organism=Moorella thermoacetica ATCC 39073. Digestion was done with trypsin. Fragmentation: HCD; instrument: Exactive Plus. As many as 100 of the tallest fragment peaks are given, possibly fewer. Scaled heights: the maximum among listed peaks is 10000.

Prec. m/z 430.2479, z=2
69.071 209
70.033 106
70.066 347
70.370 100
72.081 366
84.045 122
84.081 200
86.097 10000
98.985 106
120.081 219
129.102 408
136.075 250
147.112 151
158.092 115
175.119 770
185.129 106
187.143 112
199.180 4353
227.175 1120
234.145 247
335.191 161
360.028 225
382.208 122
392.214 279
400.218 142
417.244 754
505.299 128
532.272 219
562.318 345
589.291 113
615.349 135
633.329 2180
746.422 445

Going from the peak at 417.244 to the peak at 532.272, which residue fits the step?
They sit 115.028 apart, and that matches aspartate (D) (residue mass 115.027).

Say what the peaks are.
175.12 [y(1) +R], 417.24 [y(3) +LE], 532.27 [y(4) +D], 227.18 [b(2) +II], 158.09 [y(1)-NH3], 400.22 [y(3)-NH3], 199.18 [a(2)], 84.05 [imm(E-H2O)], 86.10 [imm(L/I)]

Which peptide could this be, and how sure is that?
IITDLER, 98%
Looks chimeric with: ILAGLGTSK (2+), giving 147.11 [y(1)], 234.15 [y(2)], 335.19 [y(3)], 392.21 [y(4)], 505.30 [y(5)], 562.32 [y(6)]